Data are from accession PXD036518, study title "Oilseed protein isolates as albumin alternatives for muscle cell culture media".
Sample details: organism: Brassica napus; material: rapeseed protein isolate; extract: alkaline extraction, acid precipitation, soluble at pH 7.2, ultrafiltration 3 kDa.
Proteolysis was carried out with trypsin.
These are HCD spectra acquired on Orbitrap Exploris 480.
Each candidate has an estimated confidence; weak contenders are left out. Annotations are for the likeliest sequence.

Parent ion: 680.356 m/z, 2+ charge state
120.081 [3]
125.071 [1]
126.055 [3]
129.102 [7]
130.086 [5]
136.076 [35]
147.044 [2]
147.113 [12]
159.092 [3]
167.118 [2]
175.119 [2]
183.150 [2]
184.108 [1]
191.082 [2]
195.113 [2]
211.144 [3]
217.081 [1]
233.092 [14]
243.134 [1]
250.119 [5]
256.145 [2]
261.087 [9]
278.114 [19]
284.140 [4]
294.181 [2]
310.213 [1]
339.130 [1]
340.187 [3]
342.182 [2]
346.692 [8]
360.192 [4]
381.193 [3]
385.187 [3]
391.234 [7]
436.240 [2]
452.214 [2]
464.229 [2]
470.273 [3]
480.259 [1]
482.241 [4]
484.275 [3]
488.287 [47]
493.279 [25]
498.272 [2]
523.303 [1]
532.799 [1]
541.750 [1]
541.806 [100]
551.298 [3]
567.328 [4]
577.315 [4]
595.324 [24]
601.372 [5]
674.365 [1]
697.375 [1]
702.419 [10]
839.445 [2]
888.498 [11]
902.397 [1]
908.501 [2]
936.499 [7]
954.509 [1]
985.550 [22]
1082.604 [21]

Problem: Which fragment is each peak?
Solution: 147.113 is y1 +K | 294.181 is y2 +F | 391.234 is y3 +P | 488.287 is y4 +P | 601.372 is y5 +L | 702.419 is y6 +T | 888.498 is y7 +W | 985.550 is y8 +P | 493.279 is y8^2 | 1082.604 is y9 +P | 541.806 is y9^2 | 278.114 is b2 +YN | 129.102 is y1-18 | 130.086 is y1-17 | 470.273 is y4-18 | 436.240 is y7-17^2 | 484.275 is y8-18^2 | 532.799 is y9-18^2 | 261.087 is b2-17 | 250.119 is a2 | 167.118 is internal PP-28 | 183.150 is internal LP-28 | 195.113 is internal PP | 211.144 is internal LP | 256.145 is internal PW-28 | 284.140 is internal PW | 342.182 is internal PPF | 381.193 is internal PPW | 385.187 is internal PWT | 482.241 is internal PPWT | 498.272 is internal PWTL | 595.324 is internal PPWTL | 120.081 is F immonium | 136.076 is Y immonium | 159.092 is W immonium

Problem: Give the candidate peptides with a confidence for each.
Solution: YNPPWTLPPFK (confident, 99%)

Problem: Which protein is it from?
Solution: (rape) hypothetical protein (DARMORV10_A05P08020.1, A0A816TAJ3, Brassica napus), residues 211 to 221 (not unique: other genes encoding it, 4).

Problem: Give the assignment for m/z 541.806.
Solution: For m/z 541.806, the assignment is y9^2: the last 9 residues (PPWTLPPFK), charge 2+.